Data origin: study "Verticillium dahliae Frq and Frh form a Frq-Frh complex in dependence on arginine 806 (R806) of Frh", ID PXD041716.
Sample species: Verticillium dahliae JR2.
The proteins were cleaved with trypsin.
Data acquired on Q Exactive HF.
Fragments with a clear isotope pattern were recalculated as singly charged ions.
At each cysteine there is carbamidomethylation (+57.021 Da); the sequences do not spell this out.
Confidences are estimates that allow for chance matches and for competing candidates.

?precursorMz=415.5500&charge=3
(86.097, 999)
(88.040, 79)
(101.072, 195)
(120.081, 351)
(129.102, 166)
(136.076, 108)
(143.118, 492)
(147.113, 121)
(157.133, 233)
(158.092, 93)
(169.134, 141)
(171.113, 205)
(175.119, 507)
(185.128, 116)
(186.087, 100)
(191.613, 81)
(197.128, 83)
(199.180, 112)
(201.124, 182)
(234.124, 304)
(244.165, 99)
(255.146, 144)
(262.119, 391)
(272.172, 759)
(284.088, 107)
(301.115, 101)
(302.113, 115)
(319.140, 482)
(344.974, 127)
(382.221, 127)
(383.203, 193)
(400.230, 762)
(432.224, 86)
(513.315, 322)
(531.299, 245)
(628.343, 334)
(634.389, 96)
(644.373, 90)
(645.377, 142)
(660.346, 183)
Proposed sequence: NFGIGQDIQPR - near certain
Modified residues: none
Molecular formula: C54H85N17O17
Precursor mass error: -2.2 ppm
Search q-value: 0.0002
Protein: 60S ribosomal protein L8 (BJF96_g85, A0A2J8CGX8)
Protein positions: 35-45
Marked peaks: imm L/I (86.097) | y3 (400.230) | y2 (272.172) | y1 (175.119) | int GI-CO (143.118) | b3 (319.140) | b2 (262.119) | imm F (120.081) | y5 (628.343) | y4 (513.315) | a2 (234.124) | int GI (171.113) | imm Q (101.072) | y3-NH3 (383.203) | y2-NH3 (255.146) | y3-H2O (382.221) | b3-NH3 (302.113) | int GQD (301.115) | int GQ (186.087) | y1-NH3 (158.092) | b4 (432.224) | imm D (88.040)